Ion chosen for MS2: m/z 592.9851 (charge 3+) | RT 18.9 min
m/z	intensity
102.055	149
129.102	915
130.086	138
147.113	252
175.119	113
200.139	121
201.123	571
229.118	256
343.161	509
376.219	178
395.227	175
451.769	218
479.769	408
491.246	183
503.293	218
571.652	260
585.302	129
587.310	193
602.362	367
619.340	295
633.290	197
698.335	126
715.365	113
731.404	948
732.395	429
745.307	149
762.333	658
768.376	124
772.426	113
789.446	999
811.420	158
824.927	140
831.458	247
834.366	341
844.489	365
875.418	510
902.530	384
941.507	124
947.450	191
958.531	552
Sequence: KM[Oxidation]EEVEIIGIKDTQK - almost certain, 99%
Molecular formula: C76H133N19O27S; Calculated mass: 1775.9339 Da; Mass error: -0.2 ppm; Bonds covered: 9 of 14; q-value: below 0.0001; Species: Akkermansia muciniphila; Precursor neutral mass: 1775.933 Da
Ion assignments: y7 = 789.446, y1-H2O = 129.102, b6 = 762.333, b7 = 875.418, y8 = 902.530, y5 = 619.340, p-CH4SO^3+ = 571.652, y1 = 147.113, y8^2+ = 451.769, b5 = 633.290, p-NH3^3+ = 587.310, y4 = 491.246, y3 = 376.219, y7^2+ = 395.227, b7-CH4SO = 811.420, imm(E) = 102.055, b6-NH3 = 745.307, y14^2+ = 824.927, y1-NH3 = 130.086, b6-CH4SO = 698.335, y7-NH3 = 772.426
Apparently also in the isolation window: DINIEVAEKR, charge 2, m/z 593.83; its peaks: y1 = 175.119, b2 = 229.118, b3 = 343.161, y4 = 503.293, y5 = 602.362, y6 = 731.404, y7 = 844.489, y8 = 958.531

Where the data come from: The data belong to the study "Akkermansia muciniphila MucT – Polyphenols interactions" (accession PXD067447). The sample analysed here came from Akkermansia muciniphila ATCC BAA-835. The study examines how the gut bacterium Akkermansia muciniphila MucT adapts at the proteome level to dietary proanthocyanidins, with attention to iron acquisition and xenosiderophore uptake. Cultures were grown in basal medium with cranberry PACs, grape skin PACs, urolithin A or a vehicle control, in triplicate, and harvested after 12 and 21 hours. Experimental condition: strain: MucT (ATCC BAA-835); material: cells; medium: basal medium; treatment: vehicle control; time: 21 h. The proteins had been digested by trypsin. Fragmentation: HCD; instrument: Orbitrap Exploris 480.